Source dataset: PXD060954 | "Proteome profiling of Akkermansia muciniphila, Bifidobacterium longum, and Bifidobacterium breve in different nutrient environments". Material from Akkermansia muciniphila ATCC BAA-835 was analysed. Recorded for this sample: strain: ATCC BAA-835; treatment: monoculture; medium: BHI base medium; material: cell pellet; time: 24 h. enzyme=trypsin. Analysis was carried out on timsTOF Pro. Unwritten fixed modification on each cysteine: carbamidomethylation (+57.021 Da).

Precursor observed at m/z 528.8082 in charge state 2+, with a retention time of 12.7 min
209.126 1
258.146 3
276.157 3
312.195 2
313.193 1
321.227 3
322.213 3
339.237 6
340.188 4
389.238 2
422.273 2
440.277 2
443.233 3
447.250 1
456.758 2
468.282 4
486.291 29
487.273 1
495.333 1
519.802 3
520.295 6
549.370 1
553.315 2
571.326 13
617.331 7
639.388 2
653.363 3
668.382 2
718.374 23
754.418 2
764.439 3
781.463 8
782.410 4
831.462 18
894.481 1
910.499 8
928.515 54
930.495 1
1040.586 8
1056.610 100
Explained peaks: y2 +EK = 276.157; y3 +L = 389.238; y4 +P = 486.291; y5 +M = 617.331; y6 +T = 718.374; y7 +I = 831.462; y8 +P = 928.515; b3 +KPI = 339.237; b5 +TM = 571.326; b6 +P = 668.382; b7 +L = 781.463; b8 +E = 910.499; y2-H2O = 258.146; y4-H2O = 468.282; b2-NH3 = 209.126; b3-H2O = 321.227; b3-NH3 = 322.213; b4-H2O = 422.273; b5-H2O = 553.315; b7-NH3 = 764.439; prec-H2O^2+ = 519.802; prec-NH3^2+ = 520.295; prec = 1056.610; int(PLE) = 340.188; int(PITM) = 443.233; int(PITMPL) = 653.363
Sequences that fit:
* KPITMPLEK (confidence 0.99)
Formula: C48H85N11O13S | Calculated mass: 1055.6049 Da | Error: -2.9 ppm | Explained intensity: 91% | Residues the ladder does not order: none